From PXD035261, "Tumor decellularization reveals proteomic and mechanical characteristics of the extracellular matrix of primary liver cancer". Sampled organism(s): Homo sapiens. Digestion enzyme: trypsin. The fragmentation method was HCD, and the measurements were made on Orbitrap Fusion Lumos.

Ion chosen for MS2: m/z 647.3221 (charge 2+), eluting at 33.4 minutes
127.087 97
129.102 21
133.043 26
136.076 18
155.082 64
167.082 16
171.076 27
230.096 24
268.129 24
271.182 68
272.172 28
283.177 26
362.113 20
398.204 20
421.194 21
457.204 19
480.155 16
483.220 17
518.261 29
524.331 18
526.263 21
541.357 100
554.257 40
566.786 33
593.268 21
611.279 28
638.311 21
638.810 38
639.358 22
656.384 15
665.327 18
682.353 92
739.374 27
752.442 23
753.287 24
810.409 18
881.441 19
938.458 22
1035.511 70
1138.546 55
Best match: SGNCYLDIRPR
Estimated probability: 90%
Runners-up: nothing close
Modifications: none
Calculated mass: 1292.6296 Da
Precursor error: +0.1 ppm
Intensity explained: 28%
Bonds covered: 4 of 10
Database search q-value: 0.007
Neutral mass: 1292.630 Da
Order not fixed by the main ion series: S1-C4, Y5-L6, I8-R9, P10-R11
Fragment matches: y2 272.172, y4 541.357, y5 656.384, b4 362.113, b7 753.287, y4-NH3 524.331, y5-NH3 639.358, y6-NH3 752.442, y9-NH3^2+ 566.786, p-H2O^2+ 638.311, p-NH3^2+ 638.810, immonium Y 136.076